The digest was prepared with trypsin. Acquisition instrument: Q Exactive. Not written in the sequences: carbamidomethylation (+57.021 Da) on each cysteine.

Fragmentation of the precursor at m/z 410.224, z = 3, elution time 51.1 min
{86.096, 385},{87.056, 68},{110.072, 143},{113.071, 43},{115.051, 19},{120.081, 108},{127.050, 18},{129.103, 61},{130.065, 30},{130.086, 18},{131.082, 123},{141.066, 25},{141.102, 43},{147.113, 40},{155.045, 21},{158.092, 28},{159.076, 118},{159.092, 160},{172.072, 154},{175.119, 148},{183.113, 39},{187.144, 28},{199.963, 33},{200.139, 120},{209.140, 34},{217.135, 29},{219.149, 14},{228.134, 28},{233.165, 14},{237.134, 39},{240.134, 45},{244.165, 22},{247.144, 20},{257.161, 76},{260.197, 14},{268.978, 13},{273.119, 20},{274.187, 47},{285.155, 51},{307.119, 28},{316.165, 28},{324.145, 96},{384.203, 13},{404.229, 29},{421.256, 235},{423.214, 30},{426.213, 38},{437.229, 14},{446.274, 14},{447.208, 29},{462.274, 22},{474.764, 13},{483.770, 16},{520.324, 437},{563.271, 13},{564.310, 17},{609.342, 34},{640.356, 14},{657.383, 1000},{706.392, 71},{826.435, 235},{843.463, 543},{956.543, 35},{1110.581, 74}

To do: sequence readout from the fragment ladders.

Given a precursor m/z of 410.224 and a charge of 3+, the neutral mass equals 1227.650 Da.

y series, read from the C-terminus, beginning at water plus a proton (19.018):
y1 175.119: +156.101 = R
y2 274.187: +99.068 = V
y3 421.256: +147.069 = F
y4 520.324: +99.068 = V
y5 657.383: +137.059 = H
y6 843.463: +186.080 = W
y7 956.543: +113.080 = L/I
MH+ minus the last y ion: 272.11 = unidentified residues

b ions in order from the N-terminus, measured from a proton (1.007):
b2 159.076: +158.069 = a gap, perhaps A + S, or G + T
b3 273.119: +114.043 = N

Together the steps give <gap 158.069>NLWHVFVR, with each open stretch written as its mass. Mass does not tell L from I, so L stands for either.

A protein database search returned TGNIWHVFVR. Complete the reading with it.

TG accounts for the 158.069 gap (calc. 158.069).
The peptide's calculated mass is 1227.651 Da.

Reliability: 0.99
Identified fragments:
Imm-L/I	86.096
Imm-N	87.056
Imm-H	110.072
Imm-F	120.081
a2	131.082
b2-H2O	141.066
y1-NH3	158.092
b2	159.076
Imm-W	159.092
int GN	172.072
y1	175.119
int NI-CO	200.139
int HV-CO	209.140
int VF-CO	219.149
int NI	228.134
int HV	237.134
int VF	247.144
y2-NH3	257.161
b3	273.119
y2	274.187
int GNI	285.155
int WH	324.145
int HVF	384.203
y3	421.256
int WHV	423.214
int IWH	437.229
y4	520.324
y9^2	564.310
y5-NH3	640.356
y5	657.383
y6-NH3	826.435
y6	843.463
y7	956.543
y9-NH3	1110.581